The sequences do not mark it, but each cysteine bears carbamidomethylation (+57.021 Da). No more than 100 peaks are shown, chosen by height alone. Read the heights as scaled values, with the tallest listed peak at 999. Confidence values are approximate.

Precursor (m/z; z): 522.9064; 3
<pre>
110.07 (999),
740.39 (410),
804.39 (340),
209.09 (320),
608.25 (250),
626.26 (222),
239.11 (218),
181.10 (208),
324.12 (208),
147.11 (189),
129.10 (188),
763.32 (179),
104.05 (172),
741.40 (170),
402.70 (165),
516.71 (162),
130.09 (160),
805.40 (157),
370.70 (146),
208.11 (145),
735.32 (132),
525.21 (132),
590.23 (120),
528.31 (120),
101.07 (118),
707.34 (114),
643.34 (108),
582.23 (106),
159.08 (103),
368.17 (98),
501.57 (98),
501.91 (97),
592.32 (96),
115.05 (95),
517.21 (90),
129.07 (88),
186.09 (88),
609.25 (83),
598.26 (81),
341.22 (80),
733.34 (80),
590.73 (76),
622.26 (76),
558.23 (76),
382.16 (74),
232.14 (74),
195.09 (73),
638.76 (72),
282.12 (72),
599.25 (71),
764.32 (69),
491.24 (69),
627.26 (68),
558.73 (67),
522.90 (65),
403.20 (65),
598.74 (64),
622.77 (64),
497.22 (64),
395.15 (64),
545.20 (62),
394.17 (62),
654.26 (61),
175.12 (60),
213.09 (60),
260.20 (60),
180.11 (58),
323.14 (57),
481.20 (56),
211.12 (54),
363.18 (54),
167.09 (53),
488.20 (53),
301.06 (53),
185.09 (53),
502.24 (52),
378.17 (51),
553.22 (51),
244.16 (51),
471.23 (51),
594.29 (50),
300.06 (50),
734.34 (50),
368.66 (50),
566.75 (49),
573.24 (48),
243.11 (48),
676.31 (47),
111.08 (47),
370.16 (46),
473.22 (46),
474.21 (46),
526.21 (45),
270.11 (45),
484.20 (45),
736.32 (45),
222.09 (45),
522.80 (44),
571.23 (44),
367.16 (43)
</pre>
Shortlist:
1. QPDAMT[-18.0106]HPDGM[+15.9949]QIK | 85%
Modifications: dehydration on T6 and oxidation on M11
Formula: C65H103N19O22S2
Monoisotopic mass: 1565.6966 Da
Precursor mass error: +0.5 ppm
Share of listed intensity explained: 68%
Observed mass: 1565.697 Da
Residues whose order the peaks leave open: Q1-T6
Fragment assignments: a1 101.07, Imm-M 104.05, Imm-H 110.07, Imm-H M+1 111.08, y1-18 129.10, y1-17 130.09, y1 147.11, internal PD-28 185.09, b2-18 208.11, b2-17 209.09, internal PD 213.09, y2 260.20, internal PDG 270.11, b3-18 323.14, b3-17 324.12, y7-64^2+ 370.70, b7^2+ 382.16, b4-18 394.17, b4-17 395.15, y7^2+ 402.70, y7^2+ M+1 403.20, y8^2+ 471.23, b9^2+ 488.20, parent-64^3+ 501.57, parent-64^3+ M+1 501.91, parent-64^3+ M+2 502.24, b10^2+ 516.71, b10^2+ M+1 517.21, parent^3+ 522.90, b5-18 525.21, b5-18 M+1 526.21, y5-64 528.31, internal PDGM[+15.9949]Q 545.20, b11^2+ 590.23, y5 592.32, a6 598.26, b6-18 608.25, b6-18 M+1 609.25, b6 626.26, b6 M+1 627.26, y6-64 643.34, b12^2+ 654.26, y6 707.34, a7 735.32, a7 M+1 736.32, y7-64 740.39, y7-64 M+1 741.40, b7 763.32, b7 M+1 764.32, y7 804.39, y7 M+1 805.40

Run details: Peptides were produced with trypsin as the protease. The measurements used Q Exactive HF as the mass spectrometer and HCD for fragmentation.